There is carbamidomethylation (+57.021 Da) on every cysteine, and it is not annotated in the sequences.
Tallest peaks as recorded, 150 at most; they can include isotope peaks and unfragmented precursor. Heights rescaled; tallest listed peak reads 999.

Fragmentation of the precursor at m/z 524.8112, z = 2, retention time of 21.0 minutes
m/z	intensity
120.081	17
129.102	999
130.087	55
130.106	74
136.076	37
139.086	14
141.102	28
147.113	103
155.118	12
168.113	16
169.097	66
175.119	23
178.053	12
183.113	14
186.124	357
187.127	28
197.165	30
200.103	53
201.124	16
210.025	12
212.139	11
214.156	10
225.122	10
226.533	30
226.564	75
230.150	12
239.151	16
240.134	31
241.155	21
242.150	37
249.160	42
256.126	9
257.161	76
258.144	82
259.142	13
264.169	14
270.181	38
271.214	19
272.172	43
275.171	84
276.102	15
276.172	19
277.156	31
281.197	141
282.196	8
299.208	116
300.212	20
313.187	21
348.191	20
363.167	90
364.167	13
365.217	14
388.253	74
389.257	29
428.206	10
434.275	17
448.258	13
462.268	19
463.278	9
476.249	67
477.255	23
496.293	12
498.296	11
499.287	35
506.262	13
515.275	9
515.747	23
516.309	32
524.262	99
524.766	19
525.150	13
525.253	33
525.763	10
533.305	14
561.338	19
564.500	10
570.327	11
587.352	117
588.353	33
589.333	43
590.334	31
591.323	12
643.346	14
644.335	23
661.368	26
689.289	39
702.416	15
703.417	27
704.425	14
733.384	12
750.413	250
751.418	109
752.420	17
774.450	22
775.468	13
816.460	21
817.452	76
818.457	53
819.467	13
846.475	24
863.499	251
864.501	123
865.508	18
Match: GKLYAQIQK
Match probability: 99%
Also possible: -
Molecular formula: C48H81N13O13; Precursor error: +0.2 ppm; Explained intensity: 77%; Bonds covered: 8 of 8; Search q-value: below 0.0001; Protein: ABC-type dipeptide transport system, periplasmic component (Ferpe_0304, H9UAA2); Residues: 563-571; Taxon: Fervidobacterium pennivorans; Observed mass: 1047.608 Da
Assigned peaks: 147.11 y1 +K, 275.17 y2 +Q, 388.25 y3 +I, 516.31 y4 +Q, 587.35 y5 +A, 750.41 y6 +Y, 863.50 y7 +L, 496.29 y8(2+) +K, 186.12 b2 +GK, 299.21 b3 +L, 462.27 b4 +Y, 533.31 b5 +A, 661.37 b6 +Q, 774.45 b7 +I, 129.10 y1-H2O, 130.09 y1-NH3, 257.16 y2-H2O, 258.14 y2-NH3, 499.29 y4-NH3, 570.33 y5-NH3, 733.38 y6-NH3, 846.48 y7-NH3, 168.11 b2-H2O, 169.10 b2-NH3, 281.20 b3-H2O, 644.34 b6-NH3, 271.21 a3, 434.28 a4, 200.10 internal AQ, 214.16 internal QI-CO, 242.15 internal QI, 249.16 internal LY-CO, 277.16 internal LY, 313.19 internal AQI, 348.19 internal LYA, 363.17 internal YAQ, 476.25 internal LYAQ, 136.08 Y immonium, 130.11 y1-H2O 13C, 187.13 b2 13C, 276.17 y2 13C, 300.21 b3 13C, 364.17 internal YAQ 13C, 389.26 y3 13C, 477.26 internal LYAQ 13C, 588.35 y5 13C, 751.42 y6 13C, 752.42 y6 13C2, 864.50 y7 13C, 865.51 y7 13C2

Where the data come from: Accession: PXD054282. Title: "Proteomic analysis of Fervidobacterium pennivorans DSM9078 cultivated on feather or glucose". The sample is from Fervidobacterium pennivorans DSM 9078. Experimental condition: strain: DSM 9078; genome: CP003260. Proteins were proteolysed with trypsin. The instrument used was Orbitrap Exploris 480.